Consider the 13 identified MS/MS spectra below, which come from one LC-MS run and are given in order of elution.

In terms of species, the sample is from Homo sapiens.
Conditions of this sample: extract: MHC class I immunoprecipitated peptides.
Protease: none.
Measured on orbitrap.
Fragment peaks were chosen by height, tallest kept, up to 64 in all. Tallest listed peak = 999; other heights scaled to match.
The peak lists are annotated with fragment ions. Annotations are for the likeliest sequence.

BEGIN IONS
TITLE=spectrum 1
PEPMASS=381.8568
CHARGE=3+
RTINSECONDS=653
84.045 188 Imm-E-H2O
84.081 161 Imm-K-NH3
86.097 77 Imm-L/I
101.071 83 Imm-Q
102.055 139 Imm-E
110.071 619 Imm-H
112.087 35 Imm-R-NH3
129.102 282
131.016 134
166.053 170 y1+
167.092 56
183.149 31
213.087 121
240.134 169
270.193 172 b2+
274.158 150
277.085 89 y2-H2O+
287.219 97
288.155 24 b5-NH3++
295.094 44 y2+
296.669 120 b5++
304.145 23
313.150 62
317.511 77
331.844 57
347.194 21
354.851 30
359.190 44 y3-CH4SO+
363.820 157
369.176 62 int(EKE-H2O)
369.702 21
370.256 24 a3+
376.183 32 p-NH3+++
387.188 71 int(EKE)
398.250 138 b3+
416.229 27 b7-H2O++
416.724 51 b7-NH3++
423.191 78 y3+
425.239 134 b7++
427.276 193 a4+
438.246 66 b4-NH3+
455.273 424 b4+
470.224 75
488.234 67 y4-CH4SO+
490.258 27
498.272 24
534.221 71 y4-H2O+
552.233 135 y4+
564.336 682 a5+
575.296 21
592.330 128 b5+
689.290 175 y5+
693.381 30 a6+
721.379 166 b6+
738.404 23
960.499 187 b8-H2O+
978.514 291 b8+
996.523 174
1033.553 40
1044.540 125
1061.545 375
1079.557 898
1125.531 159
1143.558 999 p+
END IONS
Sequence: RLQGHEKEM(+15.99), probability 0.99
Calculated mass: 1142.5502 Da; Bonds covered: 7 of 8; Order taken from the database: R1-L2

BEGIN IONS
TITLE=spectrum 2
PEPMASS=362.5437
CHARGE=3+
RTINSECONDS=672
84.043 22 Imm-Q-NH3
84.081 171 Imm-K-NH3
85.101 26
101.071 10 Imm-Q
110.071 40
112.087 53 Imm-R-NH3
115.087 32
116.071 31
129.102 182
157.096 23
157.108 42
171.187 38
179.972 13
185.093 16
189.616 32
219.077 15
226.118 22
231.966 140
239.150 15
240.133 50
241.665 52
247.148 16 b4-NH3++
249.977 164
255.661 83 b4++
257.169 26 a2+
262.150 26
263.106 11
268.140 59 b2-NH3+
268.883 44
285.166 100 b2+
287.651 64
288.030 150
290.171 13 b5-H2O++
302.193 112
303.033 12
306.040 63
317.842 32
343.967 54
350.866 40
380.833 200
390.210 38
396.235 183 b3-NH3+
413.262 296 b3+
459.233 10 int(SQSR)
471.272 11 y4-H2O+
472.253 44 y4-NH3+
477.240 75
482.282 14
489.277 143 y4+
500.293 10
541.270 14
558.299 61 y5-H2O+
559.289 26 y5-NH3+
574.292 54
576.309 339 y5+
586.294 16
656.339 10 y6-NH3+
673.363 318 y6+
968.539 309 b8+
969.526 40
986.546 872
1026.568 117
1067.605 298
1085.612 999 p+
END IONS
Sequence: RQKPSQSRV, probability 0.99
Calculated mass: 1084.6101 Da; Bonds covered: 5 of 8; Order taken from the database: R1-Q2, Q6-R8

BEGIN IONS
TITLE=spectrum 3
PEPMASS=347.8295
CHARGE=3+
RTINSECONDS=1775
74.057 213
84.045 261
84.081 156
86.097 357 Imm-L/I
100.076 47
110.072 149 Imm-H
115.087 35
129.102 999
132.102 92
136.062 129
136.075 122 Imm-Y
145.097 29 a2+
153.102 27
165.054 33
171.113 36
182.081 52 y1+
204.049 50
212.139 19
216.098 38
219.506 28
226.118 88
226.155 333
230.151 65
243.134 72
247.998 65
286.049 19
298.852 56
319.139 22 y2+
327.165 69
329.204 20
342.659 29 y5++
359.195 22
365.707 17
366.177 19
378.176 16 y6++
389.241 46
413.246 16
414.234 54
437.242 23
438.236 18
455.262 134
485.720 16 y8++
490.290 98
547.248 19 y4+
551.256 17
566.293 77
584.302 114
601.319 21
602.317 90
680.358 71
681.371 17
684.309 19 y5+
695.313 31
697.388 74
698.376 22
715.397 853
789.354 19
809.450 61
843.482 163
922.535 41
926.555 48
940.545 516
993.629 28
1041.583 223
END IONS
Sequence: ATNAHLDHY, probability 0.90
Calculated mass: 1040.4676 Da; Bonds covered: 6 of 8; Order taken from the database: T2-N3, L6-D7

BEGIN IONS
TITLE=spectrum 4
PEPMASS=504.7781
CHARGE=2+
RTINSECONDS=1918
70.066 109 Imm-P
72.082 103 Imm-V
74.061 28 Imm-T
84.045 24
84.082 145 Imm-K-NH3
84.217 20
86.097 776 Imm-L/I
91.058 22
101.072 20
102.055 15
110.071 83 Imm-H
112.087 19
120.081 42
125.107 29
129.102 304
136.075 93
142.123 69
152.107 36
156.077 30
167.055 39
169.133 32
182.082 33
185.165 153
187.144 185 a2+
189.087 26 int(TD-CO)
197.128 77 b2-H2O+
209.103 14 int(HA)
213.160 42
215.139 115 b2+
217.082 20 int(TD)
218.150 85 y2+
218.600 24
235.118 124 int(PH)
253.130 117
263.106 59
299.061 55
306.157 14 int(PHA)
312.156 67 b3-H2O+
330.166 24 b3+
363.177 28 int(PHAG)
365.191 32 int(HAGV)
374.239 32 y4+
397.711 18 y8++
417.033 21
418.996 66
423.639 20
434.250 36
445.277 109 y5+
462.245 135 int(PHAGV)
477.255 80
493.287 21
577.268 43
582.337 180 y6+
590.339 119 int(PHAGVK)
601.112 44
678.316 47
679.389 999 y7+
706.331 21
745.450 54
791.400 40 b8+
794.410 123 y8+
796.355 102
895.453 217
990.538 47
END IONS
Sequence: LTDPHAGVKA, probability 0.99
Calculated mass: 1007.5400 Da; Bonds covered: 6 of 9; Order taken from the database: L1-T2, G7-V8, K9-A10

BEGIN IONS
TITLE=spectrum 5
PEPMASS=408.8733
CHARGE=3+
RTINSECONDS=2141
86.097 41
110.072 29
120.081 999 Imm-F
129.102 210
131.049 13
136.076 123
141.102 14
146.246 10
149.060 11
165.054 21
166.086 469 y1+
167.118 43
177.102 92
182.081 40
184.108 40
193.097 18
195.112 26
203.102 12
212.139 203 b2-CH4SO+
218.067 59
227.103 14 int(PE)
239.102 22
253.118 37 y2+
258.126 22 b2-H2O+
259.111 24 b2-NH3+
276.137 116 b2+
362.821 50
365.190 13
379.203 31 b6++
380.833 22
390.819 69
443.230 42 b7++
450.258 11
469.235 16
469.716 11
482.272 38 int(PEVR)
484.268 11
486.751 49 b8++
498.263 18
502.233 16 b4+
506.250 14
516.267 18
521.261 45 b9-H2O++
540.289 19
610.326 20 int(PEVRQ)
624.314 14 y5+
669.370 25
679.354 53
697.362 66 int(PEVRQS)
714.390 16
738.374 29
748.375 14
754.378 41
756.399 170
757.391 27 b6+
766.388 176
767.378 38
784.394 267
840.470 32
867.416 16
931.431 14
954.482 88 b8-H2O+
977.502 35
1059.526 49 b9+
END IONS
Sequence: KM(+15.99)PEVRQSSF, probability 0.99
Calculated mass: 1223.5969 Da; Bonds covered: 7 of 9; Order taken from the database: K1-M2, P3-E4

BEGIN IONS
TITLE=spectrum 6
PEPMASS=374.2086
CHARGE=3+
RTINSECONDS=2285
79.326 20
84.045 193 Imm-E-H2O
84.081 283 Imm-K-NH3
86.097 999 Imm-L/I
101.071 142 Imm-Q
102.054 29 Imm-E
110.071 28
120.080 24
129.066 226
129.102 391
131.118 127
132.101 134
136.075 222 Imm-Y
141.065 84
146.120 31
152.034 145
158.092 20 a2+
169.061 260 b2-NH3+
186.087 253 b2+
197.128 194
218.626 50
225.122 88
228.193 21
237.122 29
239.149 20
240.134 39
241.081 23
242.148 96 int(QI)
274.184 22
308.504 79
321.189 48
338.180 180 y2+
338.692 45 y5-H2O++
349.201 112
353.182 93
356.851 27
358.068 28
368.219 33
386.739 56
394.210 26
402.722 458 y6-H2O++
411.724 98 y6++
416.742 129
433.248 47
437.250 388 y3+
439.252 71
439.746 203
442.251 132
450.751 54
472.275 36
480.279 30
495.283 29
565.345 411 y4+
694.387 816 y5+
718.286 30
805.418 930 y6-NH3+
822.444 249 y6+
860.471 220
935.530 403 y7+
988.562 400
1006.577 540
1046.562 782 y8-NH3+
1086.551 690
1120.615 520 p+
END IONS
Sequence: GQIQEKVRY, probability 0.99
Calculated mass: 1119.6037 Da; Bonds covered: 6 of 8; Order taken from the database: G1-Q2, R8-Y9

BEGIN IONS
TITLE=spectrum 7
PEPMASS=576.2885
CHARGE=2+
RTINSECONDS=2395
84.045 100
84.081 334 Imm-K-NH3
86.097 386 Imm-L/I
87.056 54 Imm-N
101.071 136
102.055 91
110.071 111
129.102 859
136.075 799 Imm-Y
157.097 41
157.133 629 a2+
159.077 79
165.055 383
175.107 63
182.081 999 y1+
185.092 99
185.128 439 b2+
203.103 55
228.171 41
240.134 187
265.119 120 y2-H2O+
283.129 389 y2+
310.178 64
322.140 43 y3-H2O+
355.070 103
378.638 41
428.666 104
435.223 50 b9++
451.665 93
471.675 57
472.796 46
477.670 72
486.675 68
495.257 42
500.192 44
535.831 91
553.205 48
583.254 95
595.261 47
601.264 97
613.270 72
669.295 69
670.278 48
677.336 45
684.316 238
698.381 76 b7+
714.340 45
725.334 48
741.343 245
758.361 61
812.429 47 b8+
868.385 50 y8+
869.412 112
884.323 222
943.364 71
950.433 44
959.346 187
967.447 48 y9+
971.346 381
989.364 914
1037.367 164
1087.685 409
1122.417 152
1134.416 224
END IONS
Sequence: ALVKDNGNGTY, probability 0.99
Calculated mass: 1150.5619 Da; Bonds covered: 6 of 10; Order taken from the database: A1-L2, K4-G7

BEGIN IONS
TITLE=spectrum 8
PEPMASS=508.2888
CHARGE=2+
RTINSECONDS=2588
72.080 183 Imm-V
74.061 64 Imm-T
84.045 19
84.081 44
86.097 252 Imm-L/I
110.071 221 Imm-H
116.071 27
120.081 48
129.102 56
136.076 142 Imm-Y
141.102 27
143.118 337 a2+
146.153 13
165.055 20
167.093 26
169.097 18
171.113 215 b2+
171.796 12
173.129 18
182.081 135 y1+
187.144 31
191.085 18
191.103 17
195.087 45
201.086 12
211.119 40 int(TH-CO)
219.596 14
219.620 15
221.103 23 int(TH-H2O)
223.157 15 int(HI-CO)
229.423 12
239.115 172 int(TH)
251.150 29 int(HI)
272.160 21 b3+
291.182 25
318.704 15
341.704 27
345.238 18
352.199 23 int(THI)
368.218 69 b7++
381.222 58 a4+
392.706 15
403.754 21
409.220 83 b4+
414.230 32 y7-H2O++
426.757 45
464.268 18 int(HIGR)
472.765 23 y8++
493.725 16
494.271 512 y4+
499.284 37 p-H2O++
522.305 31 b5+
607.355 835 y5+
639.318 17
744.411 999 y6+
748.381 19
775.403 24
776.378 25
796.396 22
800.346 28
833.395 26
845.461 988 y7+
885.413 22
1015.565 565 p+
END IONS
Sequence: AVTHIGRVY, probability 0.99
Calculated mass: 1014.5611 Da; Bonds covered: 7 of 8; Order taken from the database: G6-R7

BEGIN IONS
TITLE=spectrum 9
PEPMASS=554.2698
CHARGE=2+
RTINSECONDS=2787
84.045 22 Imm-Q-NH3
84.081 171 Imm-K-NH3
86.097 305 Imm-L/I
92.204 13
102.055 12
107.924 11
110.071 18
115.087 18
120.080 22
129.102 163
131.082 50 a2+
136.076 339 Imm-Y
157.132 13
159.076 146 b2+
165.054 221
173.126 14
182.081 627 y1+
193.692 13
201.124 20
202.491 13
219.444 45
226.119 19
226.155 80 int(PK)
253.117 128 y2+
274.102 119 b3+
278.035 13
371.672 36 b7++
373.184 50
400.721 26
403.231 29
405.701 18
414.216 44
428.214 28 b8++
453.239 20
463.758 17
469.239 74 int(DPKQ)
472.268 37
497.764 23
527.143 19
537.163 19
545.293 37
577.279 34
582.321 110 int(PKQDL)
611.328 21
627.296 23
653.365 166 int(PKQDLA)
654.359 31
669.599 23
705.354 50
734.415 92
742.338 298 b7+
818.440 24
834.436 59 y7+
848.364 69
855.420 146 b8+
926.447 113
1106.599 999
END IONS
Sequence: TGDPKQDLAY, probability 0.99
Calculated mass: 1106.5244 Da; Bonds covered: 5 of 9; Order taken from the database: T1-G2, P4-D7

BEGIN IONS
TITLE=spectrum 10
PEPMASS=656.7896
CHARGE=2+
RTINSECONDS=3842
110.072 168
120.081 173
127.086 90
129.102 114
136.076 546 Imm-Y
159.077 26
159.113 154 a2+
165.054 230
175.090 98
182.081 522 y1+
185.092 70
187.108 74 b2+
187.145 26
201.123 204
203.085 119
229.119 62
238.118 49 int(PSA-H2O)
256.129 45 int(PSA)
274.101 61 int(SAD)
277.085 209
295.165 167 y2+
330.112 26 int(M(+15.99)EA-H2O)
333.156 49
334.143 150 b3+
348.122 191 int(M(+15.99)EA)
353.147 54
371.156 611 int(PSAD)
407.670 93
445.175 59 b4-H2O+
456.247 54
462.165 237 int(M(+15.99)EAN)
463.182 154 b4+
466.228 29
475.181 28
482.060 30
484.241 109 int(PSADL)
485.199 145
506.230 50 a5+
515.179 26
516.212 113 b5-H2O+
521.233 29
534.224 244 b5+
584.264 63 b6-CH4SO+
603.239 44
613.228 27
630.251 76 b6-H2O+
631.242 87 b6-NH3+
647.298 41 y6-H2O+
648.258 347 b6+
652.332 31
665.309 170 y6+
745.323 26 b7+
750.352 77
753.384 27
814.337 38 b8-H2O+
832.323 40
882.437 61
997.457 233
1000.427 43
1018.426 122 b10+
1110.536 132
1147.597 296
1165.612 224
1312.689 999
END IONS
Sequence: SVM(+15.99)EANPSADLY, probability 0.99
Calculated mass: 1311.5653 Da; Bonds covered: 8 of 11; Order taken from the database: S1-V2, S8-D10

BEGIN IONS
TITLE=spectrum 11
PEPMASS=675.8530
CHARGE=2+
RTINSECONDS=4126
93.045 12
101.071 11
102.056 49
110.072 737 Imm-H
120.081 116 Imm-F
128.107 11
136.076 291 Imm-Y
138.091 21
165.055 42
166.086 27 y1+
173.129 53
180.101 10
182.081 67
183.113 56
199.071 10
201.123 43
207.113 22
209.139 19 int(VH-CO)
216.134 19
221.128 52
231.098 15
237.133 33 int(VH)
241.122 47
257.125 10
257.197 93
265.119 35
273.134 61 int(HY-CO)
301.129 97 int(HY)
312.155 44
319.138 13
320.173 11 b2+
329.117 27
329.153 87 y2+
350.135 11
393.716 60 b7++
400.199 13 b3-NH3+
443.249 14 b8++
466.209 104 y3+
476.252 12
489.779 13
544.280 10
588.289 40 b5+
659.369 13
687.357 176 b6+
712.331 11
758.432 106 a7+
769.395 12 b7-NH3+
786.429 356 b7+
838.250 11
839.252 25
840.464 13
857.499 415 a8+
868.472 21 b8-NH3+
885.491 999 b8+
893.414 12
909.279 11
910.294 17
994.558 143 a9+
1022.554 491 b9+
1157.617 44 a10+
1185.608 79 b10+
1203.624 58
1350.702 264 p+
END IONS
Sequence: RYPNGVVVHYF, probability 0.99
Calculated mass: 1349.6881 Da; Bonds covered: 7 of 10; Order taken from the database: R1-Y2, P3-G5

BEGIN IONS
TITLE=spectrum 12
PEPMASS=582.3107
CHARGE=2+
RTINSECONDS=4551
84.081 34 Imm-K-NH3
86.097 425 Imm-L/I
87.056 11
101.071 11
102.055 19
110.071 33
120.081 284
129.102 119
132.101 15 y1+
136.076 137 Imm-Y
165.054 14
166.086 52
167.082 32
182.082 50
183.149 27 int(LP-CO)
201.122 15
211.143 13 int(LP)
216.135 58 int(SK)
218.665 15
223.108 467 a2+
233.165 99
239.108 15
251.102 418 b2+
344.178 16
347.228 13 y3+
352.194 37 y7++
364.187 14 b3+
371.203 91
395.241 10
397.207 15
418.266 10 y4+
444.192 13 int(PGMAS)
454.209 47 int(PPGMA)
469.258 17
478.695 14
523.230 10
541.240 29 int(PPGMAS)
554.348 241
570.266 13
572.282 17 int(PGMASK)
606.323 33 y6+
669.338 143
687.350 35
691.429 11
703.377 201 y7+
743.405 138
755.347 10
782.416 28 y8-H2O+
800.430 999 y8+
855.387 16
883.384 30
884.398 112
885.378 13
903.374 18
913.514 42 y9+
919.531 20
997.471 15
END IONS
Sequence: SYLPPGMASKI, probability 0.99
Calculated mass: 1162.6056 Da; Bonds covered: 7 of 10; Order taken from the database: S1-Y2, G6-M7, S9-K10

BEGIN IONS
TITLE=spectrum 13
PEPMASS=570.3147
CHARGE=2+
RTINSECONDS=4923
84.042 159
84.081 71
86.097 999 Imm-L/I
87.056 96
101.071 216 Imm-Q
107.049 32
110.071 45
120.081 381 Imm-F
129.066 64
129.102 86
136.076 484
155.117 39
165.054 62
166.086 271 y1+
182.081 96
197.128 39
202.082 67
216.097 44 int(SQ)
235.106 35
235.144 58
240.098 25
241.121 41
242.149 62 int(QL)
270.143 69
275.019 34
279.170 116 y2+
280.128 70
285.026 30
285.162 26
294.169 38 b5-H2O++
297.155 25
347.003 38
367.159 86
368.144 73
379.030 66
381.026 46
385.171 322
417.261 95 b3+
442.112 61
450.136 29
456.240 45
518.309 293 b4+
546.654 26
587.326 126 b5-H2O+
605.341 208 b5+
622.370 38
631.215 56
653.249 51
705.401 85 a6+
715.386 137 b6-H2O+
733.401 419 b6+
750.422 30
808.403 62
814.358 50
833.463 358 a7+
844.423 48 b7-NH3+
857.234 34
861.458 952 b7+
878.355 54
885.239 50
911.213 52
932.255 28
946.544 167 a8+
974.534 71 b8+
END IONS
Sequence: RFLTSQQLF, probability 0.99
Calculated mass: 1138.6135 Da; Bonds covered: 6 of 8; Order taken from the database: R1-L3